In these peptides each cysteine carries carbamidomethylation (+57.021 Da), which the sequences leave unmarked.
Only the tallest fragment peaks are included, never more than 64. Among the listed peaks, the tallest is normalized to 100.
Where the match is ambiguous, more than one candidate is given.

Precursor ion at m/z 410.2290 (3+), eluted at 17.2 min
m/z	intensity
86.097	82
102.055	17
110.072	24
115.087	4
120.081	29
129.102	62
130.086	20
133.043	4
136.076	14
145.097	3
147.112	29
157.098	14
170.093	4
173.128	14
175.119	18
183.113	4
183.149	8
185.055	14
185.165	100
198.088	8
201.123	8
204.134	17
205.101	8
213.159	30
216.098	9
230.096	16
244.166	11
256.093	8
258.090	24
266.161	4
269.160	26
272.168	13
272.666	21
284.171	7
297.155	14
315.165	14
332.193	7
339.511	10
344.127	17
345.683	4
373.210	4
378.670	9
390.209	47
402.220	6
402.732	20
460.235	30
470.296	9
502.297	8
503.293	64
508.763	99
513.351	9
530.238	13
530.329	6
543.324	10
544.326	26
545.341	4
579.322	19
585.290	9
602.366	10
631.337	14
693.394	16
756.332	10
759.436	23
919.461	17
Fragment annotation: 185.17 [a2], 508.76 [y9^2], 86.10 [immonium L/I], 129.10 [y1-18], 213.16 [b2], 460.24 [y8^2], 147.11 [y1], 759.44 [y7], 130.09 [y1-17], 102.06 [immonium E], 919.46 [y8], 204.13 [y2], 631.34 [y6], 315.17 [y3-17], 339.51 [y9^3], 502.30 [y5], 332.19 [y3], 133.04 [immonium C(cam)]
Proposed peptide: VLPCKEAVQGK
Certainty: 0.99
Bond coverage: 8 of 10
Residues the ladder does not order: V1-L2, A7-V8

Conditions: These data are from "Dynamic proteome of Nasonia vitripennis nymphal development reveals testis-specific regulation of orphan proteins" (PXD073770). The sample analysed here came from Nasonia vitripennis. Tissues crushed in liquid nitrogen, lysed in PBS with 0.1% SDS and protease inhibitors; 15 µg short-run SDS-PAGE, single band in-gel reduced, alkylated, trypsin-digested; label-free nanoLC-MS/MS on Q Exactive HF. Enzyme: trypsin. The instrument used was Q Exactive HF.